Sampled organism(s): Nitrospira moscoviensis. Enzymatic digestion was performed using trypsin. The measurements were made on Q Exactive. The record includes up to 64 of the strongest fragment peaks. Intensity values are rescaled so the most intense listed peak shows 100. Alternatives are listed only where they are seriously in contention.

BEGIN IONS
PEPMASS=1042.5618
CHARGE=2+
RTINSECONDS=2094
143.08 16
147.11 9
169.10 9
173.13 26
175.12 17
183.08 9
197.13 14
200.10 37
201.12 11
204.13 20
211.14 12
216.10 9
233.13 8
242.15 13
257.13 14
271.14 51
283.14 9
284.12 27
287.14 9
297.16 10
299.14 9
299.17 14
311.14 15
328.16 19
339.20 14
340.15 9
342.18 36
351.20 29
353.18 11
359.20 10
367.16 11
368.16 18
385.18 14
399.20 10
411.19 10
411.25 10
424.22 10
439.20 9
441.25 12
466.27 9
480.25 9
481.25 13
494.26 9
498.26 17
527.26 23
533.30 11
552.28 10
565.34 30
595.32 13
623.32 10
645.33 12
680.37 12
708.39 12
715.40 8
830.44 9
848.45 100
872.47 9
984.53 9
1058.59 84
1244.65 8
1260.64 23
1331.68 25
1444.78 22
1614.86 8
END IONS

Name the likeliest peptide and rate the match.
AAQAQGILASDPLPADTLFGK
Assignment confidence: very strong

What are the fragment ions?
848.45: y8; 1058.59: y10; 271.14: b3; 200.10: internal AQ; 342.18: b4; 565.34: y5; 351.20: y3; 284.12: internal PAD; 1331.68: y13; 527.26: b6; 1260.64: y12; 1444.78: y14; 204.13: y2; 328.16: internal QAQ; 498.26: internal PADTL; 143.08: b2; 257.13: internal AQG; 299.17: internal QGI; 385.18: internal PADT; 645.33: internal PADTLF; 680.37: y6; 211.14: internal PL; 399.20: internal AQAQ; 623.32: b7-NH3; 169.10: internal PA; 147.11: y1; 830.44: y8-H2O; 494.26: internal PLPAD; 1614.86: y16

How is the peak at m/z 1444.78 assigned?
m/z 1444.78 = y14; the last 14 residues (LASDPLPADTLFGK), charge 1+.

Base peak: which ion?
m/z 848.45 is y8: the last 8 residues (PADTLFGK), charge 1+.

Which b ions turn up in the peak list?
b2, b3, b4 and b6.